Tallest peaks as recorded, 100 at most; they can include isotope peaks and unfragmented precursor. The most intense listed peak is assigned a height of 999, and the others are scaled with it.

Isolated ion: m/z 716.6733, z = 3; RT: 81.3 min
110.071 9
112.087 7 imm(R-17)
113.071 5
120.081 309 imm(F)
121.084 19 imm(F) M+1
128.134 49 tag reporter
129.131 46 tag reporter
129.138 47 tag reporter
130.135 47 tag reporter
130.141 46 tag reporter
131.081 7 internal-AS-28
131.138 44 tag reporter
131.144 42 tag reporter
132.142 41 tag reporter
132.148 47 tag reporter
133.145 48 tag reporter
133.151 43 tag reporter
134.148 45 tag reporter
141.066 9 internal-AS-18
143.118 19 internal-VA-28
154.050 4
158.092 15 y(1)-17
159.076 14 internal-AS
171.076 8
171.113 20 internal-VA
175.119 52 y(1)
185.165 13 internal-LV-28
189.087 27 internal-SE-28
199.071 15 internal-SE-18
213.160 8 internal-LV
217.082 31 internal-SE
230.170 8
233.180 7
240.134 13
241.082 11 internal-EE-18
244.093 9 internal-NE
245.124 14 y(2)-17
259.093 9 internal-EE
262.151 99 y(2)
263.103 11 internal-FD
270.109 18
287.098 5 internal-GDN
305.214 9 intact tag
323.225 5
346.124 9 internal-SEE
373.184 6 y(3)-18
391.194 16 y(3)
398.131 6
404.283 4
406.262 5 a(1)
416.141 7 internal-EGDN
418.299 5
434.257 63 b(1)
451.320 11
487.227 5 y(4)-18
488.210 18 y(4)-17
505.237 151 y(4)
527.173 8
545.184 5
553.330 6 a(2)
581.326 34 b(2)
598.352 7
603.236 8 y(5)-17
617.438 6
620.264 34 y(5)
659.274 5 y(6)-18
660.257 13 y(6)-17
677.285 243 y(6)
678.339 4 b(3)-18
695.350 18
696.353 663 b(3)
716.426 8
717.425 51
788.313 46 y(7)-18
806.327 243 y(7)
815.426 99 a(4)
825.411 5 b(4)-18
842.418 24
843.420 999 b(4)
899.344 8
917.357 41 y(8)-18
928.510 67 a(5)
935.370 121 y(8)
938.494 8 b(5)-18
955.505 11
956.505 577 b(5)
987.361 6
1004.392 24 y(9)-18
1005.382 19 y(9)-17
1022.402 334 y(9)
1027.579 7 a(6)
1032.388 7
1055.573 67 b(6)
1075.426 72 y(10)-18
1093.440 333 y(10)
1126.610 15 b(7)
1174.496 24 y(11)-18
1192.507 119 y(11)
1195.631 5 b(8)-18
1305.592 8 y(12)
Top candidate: [+304.2071]-EFDFLVASEEGDNESR
Assignment confidence: 0.99
PTMs: a TMTpro tag on the N-terminus
Formula: C86[13C]7H139N21[15N]2O35
Calculated monoisotopic mass: 2146.9979 Da
Explained intensity: 96%
Bonds covered: 15 of 15
Order not shown by the fragments: none

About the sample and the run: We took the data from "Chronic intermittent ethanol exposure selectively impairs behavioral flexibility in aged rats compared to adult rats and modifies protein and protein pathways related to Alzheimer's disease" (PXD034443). The sample was taken from Rattus norvegicus. Conditions of this sample: material: hippocampus; time: aged (70 weeks old at start); tmt mix: ethanol gavage and water gavage rats; fraction: 13. Protein cleavage by trypsin. Analysis was carried out on Q Exactive HF.